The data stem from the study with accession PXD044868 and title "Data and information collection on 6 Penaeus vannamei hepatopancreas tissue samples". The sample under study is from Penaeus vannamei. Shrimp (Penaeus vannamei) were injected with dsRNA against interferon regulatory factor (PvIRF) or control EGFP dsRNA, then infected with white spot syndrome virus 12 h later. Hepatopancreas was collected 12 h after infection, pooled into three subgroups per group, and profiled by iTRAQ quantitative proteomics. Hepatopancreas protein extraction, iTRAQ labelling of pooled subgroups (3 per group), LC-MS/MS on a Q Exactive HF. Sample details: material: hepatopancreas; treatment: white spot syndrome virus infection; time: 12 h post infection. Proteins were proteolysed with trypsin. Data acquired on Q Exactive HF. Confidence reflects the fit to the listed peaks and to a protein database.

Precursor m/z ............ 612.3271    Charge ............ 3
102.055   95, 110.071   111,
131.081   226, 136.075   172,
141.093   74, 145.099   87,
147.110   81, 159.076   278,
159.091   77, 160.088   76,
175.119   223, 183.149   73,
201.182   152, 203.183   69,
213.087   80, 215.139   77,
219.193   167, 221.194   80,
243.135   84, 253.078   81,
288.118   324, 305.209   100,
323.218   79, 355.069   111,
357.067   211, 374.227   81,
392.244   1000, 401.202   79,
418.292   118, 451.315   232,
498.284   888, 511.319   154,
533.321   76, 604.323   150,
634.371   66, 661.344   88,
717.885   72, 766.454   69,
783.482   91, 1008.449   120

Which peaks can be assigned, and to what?
y6^2 = 392.244; y8^2 = 498.284; b3 = 288.118; b2 = 159.076; a2 = 131.081; y1 = 175.119; y10^2 = 604.323; immonium E = 102.055; y6 = 783.482; y11^2 = 661.344; int(EL) = 243.135; int(PD) = 213.087; b4 = 401.202; int(EL-CO) = 215.139; y12^2 = 717.885; y6-NH3 = 766.454

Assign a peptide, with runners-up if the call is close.
SAELLNPDPDPIRLER
Assignment confidence: confident